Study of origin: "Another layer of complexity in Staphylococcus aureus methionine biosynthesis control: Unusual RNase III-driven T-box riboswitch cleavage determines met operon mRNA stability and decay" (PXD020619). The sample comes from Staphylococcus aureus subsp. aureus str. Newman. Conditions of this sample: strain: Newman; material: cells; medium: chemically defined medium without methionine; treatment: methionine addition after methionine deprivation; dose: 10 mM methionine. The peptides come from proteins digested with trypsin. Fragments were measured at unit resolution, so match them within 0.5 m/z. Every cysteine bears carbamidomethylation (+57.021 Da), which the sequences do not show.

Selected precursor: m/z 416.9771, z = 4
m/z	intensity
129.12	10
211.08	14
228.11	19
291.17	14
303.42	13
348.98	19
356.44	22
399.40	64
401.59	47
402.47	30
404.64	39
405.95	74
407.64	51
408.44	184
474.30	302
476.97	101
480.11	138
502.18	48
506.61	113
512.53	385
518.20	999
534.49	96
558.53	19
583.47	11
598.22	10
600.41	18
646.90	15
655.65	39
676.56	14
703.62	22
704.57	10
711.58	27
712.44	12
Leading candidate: LNQNKDIQWHQIK (prob. 0.99)
Error: -0.1 ppm
Backbone bonds with an ion: 8 of 12
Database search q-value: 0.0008
Precursor neutral mass: 1663.879 Da
What each peak is: 399.40 = y9^3+; 474.30 = y11-18^3+; 476.97 = y7^2+; 480.11 = y11^3+; 518.20 = y12^3+; 534.49 = y8^2+; 655.65 = y10^2+; 703.62 = b11^2+; 711.58 = y5; 712.44 = y5 M+1